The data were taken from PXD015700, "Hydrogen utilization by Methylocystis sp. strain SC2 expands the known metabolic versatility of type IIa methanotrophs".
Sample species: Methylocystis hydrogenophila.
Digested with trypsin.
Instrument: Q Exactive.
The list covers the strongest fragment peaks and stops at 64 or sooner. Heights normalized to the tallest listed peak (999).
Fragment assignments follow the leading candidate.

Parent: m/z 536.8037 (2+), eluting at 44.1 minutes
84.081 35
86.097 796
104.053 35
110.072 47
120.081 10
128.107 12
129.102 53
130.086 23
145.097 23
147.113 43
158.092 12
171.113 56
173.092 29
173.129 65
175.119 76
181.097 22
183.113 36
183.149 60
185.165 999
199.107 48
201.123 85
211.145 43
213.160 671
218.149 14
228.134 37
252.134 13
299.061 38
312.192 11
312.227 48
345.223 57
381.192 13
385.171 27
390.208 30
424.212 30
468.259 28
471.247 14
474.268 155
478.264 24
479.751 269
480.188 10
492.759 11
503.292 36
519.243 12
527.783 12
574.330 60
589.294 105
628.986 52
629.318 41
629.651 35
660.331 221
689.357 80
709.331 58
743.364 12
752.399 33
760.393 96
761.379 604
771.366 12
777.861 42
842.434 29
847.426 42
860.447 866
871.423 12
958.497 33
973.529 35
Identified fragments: 175.119 = y1, 345.223 = y3, 474.268 = y4, 589.294 = y5, 660.331 = y6, 761.379 = y7, 381.192 = y7++, 860.447 = y8, 973.529 = y9, 213.160 = b2, 312.227 = b3, 158.092 = y1-NH3, 743.364 = y7-H2O, 842.434 = y8-H2O, 478.264 = y9-H2O++, 185.165 = a2, 145.097 = int TA-CO, 171.113 = int GL, 173.092 = int TA, 173.129 = int VT-CO, 183.113 = int VT-H2O, 201.123 = int VT, 86.097 = Imm-L/I
Sequences that fit:
* VIVTADEGLR - near certain
Modified residues: none
Elemental formula: C46H81N13O16
Calculated monoisotopic mass: 1071.5924 Da
Precursor mass error: +0.4 ppm
Bond coverage: 8 of 9
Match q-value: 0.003
Protein: Acetyl-coenzyme A synthetase (acs, A0ABX6EJQ9)
Position in protein: 181-190
Observed mass: 1071.593 Da
Termini: one end was not made by the enzyme